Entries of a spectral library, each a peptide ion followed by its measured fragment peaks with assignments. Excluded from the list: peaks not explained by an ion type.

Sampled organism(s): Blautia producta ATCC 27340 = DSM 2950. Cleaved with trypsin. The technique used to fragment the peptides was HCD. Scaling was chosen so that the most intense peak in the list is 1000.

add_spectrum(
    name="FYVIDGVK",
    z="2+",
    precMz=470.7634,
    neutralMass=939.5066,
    peakList=[(120.080,827,"immonium F"),(129.101,221,"y1-H2O"),(130.085,108,"y1-NH3"),(136.075,1000,"immonium Y"),(147.112,191,"y1"),(283.142,318,"a2"),(303.201,111,"y3"),(311.137,91,"b2"),(385.206,60,"int(VIDG)"),(418.225,72,"y4"),(531.311,133,"y5"),(630.378,295,"y6"),(793.441,120,"y7")]
)
Confidence in the match: 0.90

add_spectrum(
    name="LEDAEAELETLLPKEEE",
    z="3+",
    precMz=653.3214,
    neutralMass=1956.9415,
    peakList=[(102.055,140,"immonium E"),(130.049,48,"y1-H2O"),(148.060,99,"y1"),(187.071,55,"int(DA)"),(201.086,29,"int(AE)"),(215.138,230,"a2"),(226.155,199,"int(PK)"),(243.133,180,"b2"),(259.092,39,"y2-H2O"),(314.171,36,"int(AEL)"),(316.113,72,"int(EDA)"),(316.149,47,"y5²⁺"),(326.169,44,"int(LET-H2O)"),(330.128,34,"int(EAE)"),(344.179,37,"int(LET)"),(355.197,127,"int(PKE)"),(358.161,52,"b3"),(372.690,30,"y6²⁺"),(387.148,54,"int(DAEA)"),(429.197,49,"b4"),(443.212,34,"int(EAEL)"),(445.154,26,"int(EDAE)"),(468.278,43,"int(LPKE)"),(484.237,126,"int(PKEE)"),(534.240,124,"y4"),(558.236,45,"b5"),(613.277,57,"y5-H2O"),(629.277,143,"b6"),(631.292,1000,"y5"),(740.302,40,"b7-H2O"),(744.375,357,"y6"),(758.317,208,"b7"),(857.456,66,"y7"),(871.401,114,"b8"),(958.509,82,"y8"),(1000.452,29,"b9"),(1069.543,30,"y9-H2O"),(1083.484,93,"b10-H2O"),(1087.564,28,"y9"),(1101.486,35,"b10"),(1182.615,32,"y10-H2O")]
)
Confidence in the match: 0.99

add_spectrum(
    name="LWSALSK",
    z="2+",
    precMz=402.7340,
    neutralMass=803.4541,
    peakList=[(129.102,1000,"y1-H2O"),(130.086,125,"y1-NH3"),(147.112,239,"y1"),(159.091,231,"immonium W"),(201.122,80,"y4-NH3²⁺"),(216.133,101,"y2-H2O"),(217.117,43,"y2-NH3"),(234.143,370,"y2"),(272.177,206,"a2"),(300.169,76,"b2"),(327.143,99,"int(WSA-H2O)"),(345.154,64,"int(WSA)"),(347.225,163,"y3"),(359.192,45,"int(SALS)"),(418.264,86,"y4"),(487.281,52,"y5-H2O"),(505.295,648,"y5"),(691.374,340,"y6")]
)
Confidence in the match: 0.99